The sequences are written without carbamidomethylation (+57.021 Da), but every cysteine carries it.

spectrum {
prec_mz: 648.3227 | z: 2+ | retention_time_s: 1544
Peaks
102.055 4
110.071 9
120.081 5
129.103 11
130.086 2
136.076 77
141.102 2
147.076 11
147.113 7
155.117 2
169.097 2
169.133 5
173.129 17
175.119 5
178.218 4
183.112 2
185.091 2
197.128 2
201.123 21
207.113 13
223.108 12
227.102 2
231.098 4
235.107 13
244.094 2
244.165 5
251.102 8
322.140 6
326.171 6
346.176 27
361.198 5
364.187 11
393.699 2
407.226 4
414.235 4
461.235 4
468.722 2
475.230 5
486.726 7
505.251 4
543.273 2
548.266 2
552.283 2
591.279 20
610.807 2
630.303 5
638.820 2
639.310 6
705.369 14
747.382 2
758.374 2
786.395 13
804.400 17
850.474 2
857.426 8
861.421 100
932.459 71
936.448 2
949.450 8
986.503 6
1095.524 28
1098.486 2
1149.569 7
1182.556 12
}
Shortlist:
* LSYAGGRPPSYAG (99%)
Formula: C58H86N16O18 | Explained intensity: 77% | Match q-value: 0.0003 | Order taken from the database: P8-S10
Explained peaks: 136.076 Imm-Y; 147.076 y(2); 173.129 a(2); 183.112 b(2)-H2O; 185.091 internal PS; 201.123 b(2); 207.113 internal YA-CO; 223.108 internal SY-CO; 235.107 internal YA; 251.102 internal SY; 322.140 internal SYA; 346.176 b(3)-H2O; 364.187 b(3); 393.699 y(8)-H2O²⁺; 548.266 y(11)²⁺; 591.279 y(6); 610.807 b(12)²⁺; 705.369 b(7); 747.382 y(7); 786.395 y(8)-H2O; 804.400 y(8); 861.421 y(9); 932.459 y(10); 986.503 b(10); 1095.524 y(11); 1149.569 b(11); 1182.556 y(12)

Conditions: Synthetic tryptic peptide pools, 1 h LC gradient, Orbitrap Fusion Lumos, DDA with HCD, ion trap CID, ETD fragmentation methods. The sample: run type: standard; material: synthetic tryptic peptide pool. Fragmentation by HCD. Source: synthetic peptides.